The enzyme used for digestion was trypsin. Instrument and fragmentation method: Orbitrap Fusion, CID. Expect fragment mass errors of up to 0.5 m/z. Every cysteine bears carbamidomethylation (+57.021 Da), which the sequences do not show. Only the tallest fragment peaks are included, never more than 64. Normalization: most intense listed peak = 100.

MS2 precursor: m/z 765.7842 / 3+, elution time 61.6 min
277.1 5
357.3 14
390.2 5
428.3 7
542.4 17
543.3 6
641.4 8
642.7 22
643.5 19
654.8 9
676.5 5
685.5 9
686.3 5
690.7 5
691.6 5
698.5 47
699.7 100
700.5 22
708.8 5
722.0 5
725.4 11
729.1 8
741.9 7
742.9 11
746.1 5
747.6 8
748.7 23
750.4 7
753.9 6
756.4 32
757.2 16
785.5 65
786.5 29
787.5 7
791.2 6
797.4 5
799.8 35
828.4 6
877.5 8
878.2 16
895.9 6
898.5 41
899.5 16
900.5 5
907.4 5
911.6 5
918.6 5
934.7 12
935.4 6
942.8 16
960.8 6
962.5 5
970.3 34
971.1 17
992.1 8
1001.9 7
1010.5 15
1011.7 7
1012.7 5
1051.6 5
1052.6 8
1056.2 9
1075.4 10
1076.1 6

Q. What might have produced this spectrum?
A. YIIAPKGVAAGDQLISGVNAPIK
Confidence: high, 99%
Next best: none close

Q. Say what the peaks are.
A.
277.1  b2
357.3  y3
390.2  b3
428.3  y4
542.4  y5
543.3  y5 M+1
641.4  y6
642.7  b13++
698.5  y7
699.7  b14++
725.4  b7-H2O
756.4  b15++
785.5  y8
786.5  y8 M+1
799.8  b16++
877.5  b18++
898.5  y9
899.5  y9 M+1
934.7  b19++
970.3  b20++
1075.4  b22++